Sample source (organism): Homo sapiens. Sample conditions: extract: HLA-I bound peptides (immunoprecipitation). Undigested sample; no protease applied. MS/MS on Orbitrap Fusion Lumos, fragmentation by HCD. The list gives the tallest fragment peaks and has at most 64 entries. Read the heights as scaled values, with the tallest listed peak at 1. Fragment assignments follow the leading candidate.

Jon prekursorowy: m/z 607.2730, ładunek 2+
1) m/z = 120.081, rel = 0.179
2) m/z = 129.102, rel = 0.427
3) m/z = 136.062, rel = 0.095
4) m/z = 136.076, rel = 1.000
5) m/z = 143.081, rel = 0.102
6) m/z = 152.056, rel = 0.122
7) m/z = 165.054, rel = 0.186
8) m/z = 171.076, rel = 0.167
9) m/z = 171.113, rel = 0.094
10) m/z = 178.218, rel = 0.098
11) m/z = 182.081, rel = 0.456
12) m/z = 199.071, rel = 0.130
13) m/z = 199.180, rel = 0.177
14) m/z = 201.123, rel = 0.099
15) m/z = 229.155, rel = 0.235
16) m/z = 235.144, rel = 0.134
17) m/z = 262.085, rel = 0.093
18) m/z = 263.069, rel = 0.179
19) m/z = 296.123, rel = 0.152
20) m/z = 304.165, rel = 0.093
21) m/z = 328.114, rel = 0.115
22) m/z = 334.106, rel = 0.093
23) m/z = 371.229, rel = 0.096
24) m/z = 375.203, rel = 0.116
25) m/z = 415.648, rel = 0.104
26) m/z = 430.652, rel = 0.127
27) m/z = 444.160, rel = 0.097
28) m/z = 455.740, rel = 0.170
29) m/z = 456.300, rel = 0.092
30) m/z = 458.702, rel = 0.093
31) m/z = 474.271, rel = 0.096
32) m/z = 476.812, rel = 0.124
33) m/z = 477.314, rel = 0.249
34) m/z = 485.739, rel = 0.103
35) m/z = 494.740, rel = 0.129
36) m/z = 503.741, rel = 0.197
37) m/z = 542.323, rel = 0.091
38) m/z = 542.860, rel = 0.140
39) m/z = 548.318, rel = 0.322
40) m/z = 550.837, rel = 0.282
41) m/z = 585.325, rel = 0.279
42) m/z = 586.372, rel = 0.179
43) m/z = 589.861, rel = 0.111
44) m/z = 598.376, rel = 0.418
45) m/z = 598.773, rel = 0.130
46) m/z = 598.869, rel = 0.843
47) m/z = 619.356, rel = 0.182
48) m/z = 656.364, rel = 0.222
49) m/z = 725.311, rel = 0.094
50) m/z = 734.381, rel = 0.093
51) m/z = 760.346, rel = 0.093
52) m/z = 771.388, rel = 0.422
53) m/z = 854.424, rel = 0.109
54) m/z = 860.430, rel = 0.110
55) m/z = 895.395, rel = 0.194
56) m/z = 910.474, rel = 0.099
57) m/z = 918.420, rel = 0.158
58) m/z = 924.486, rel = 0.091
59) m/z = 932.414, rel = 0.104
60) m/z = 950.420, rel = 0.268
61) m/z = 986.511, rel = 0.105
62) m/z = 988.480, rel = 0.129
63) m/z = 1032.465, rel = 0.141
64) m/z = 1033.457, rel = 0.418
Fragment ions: imm. Y = 136.076; y1 = 182.081; y2 = 296.123; int. ADM(+15.99) = 334.106; b3 = 371.229; b5 = 585.325; b6 = 656.364; b7 = 771.388; b8-CH4SO = 854.424; b8 = 918.420; b9 = 1032.465
Assignment: KLEDVADM(+15.99)NY
P(correct): 99%
Competing matches: none found
Molecular formula: C51H80N12O20S
Calculated monoisotopic mass: 1212.5333 Da
Precursor mass error: -1.5 ppm
Matched intensity: 26%
Source protein: Long-chain-fatty-acid--CoA ligase 5 (ACSL5, Q9ULC5)
Residues: 475-484
Precursor neutral mass: 1212.531 Da
Residues the ladder does not order: K1-E3, D4-V5